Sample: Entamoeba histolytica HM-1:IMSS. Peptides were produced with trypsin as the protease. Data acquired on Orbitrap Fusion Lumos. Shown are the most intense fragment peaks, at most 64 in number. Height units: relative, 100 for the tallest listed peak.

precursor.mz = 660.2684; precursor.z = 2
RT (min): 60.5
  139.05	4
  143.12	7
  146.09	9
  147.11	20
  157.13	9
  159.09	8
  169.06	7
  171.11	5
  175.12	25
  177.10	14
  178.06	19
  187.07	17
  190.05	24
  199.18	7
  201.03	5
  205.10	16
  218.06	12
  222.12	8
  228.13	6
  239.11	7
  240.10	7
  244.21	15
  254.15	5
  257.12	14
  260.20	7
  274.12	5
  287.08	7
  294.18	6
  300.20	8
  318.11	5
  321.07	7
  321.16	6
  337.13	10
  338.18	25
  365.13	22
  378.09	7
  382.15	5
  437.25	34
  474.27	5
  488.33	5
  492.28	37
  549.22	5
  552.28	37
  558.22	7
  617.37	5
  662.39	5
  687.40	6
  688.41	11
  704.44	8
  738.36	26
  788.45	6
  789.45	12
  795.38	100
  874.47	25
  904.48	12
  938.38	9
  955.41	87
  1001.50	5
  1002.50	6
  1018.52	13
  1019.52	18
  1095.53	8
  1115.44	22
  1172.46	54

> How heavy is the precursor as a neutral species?
Multiplying (m/z − 1.00728) by 2 gives a neutral mass of 1318.522 Da.

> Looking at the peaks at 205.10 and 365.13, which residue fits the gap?
Subtraction gives 160.03, which matches the residue mass of cysteine (C) with carbamidomethylation (160.03).

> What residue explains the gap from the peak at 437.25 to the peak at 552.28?
The gap comes to 115.03. The residue that fits is aspartate (D), residue mass 115.03.

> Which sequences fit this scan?
1) FGC[Carbamidomethyl]C[Carbamidomethyl]GWDVYR - secure, 99%

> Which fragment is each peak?
imm W (159.09) | y1 (175.12) | a2 (177.10) | b2 (205.10) | internal GC[Carbamidomethyl] (218.06) | internal C[Carbamidomethyl]C[Carbamidomethyl] (321.07) | y2-NH3 (321.16) | a3 (337.13) | y2 (338.18) | b3 (365.13) | internal GC[Carbamidomethyl]C[Carbamidomethyl] (378.09) | y3 (437.25) | y8-H2O^2 (549.22) | y4 (552.28) | y8^2 (558.22) | y5 (738.36) | y6 (795.38) | y7-NH3 (938.38) | y7 (955.41) | y8 (1115.44) | y9 (1172.46)

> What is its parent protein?
Tetraspanin family protein (EHI_022890, C4LUK2), residues 130 to 139.

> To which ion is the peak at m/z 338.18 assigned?
m/z 338.18 is assigned as y2, that is, the last 2 residues (YR), charge 1+.

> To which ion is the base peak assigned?
You are looking at y6 at m/z 795.38, which corresponds to the last 6 residues (GWDVYR), charge 1+.

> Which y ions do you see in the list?
y1, y2, y3, y4, y5, y6, y7, y8 and y9.